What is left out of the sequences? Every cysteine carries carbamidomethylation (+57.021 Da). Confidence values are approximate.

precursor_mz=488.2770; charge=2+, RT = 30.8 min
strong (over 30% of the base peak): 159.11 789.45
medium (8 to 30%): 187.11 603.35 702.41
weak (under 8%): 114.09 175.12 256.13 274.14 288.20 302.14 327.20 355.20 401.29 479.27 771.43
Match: SVSVDSLLR 99%
Mods: none
Molecular formula: C41H74N12O15
Theoretical neutral mass: 974.5397 Da
Precursor mass error: -0.2 ppm
Taxon: Ferrimicrobium acidiphilum
Precursor neutral mass: 974.539 Da
Peak assignments: 159.11 = a2+, 175.12 = y1+, 187.11 = b2+, 256.13 = b3-H2O+, 274.14 = b3+, 288.20 = y2+, 302.14 = internal SVD, 355.20 = b4-H2O+, 401.29 = y3+, 479.27 = precursor-H2O++, 603.35 = y5+, 702.41 = y6+, 771.43 = y7-H2O+, 789.45 = y7+

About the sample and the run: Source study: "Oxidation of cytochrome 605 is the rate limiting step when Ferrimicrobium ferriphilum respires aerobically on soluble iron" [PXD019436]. This sample is of Ferrimicrobium acidiphilum DSM 19497 origin. The digest was prepared with trypsin. Precursors were fragmented using HCD; instrument: Orbitrap Fusion.